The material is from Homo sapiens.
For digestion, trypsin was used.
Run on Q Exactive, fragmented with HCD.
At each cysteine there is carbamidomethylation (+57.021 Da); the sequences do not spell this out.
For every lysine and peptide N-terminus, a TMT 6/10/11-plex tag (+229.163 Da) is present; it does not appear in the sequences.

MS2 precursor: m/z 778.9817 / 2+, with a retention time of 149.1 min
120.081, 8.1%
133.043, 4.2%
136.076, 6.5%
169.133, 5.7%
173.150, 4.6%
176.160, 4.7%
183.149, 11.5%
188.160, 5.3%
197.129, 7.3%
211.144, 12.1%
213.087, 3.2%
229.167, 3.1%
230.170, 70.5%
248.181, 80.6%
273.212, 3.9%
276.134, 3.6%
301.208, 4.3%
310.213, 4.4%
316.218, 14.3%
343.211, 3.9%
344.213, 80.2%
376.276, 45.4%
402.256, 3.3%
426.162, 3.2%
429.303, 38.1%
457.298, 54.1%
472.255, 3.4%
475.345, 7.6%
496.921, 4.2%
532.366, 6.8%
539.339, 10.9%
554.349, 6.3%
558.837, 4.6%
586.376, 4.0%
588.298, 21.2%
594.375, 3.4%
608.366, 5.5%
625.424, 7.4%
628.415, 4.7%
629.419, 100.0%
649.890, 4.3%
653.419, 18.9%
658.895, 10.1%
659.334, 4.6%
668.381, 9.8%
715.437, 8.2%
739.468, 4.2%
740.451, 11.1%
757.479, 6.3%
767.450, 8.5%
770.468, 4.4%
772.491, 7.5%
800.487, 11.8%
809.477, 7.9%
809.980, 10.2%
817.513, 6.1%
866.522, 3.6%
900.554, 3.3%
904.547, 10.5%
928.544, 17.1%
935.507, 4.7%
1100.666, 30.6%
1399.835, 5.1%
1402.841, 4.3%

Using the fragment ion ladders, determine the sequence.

The precursor sits at m/z 778.9817 with charge 2+, so the neutral mass is 1555.949 Da.

y ladder from the C-terminus, baseline water + proton = 19.018:
y1 376.276: +357.258 = K(+229.16)
y2 475.345: +99.069 = V
y3 532.366: +57.021 = G
y4 629.419: +97.053 = P
y5 757.479: +128.060 = Q
y6 904.547: +147.068 = F
y8 1100.666: +196.119 = a gap that may be P + V (this step gives no order)
What is left from the last y ion to MH+: 456.29 = a gap that may be A + R, or L/I + N, or Q + V, after taking off the terminal +229.16 (this step gives no order)

b ladder, read from the N-terminal end, beginning with a proton (1.007):
b1 344.213: +343.206 = N with the terminal +229.16
b2 457.298: +113.085 = L/I
b3 554.349: +97.051 = P
b4 653.419: +99.070 = V
b5 800.487: +147.068 = F
b6 928.544: +128.057 = Q

Peptide match NLPVFQPGVK; calc. mass 1555.949 Da. The steps do not tell L from I, so the letters chosen there are not shown by the ladders.

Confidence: 99%
Ions assigned: y1 at 376.276 | y2 at 475.345 | y3 at 532.366 | y4 at 629.419 | y5 at 757.479 | y6 at 904.547 | y8 at 1100.666 | b1 at 344.213 | b2 at 457.298 | b3 at 554.349 | b4 at 653.419 | b5 at 800.487 | b6 at 928.544 | y5-NH3 at 740.451 | a1 at 316.218 | a2 at 429.303 | a4 at 625.424 | a5 at 772.491 | a6 at 900.554 | p-NH3++ at 770.468 | internal-PV-CO at 169.133 | internal-LP-CO at 183.149 | internal-PV at 197.129 | internal-LP at 211.144 | internal-FQ at 276.134 | internal-LPV at 310.213 | internal-PVFQ at 472.255 | immonium F at 120.081 | cleaved tag at 230.170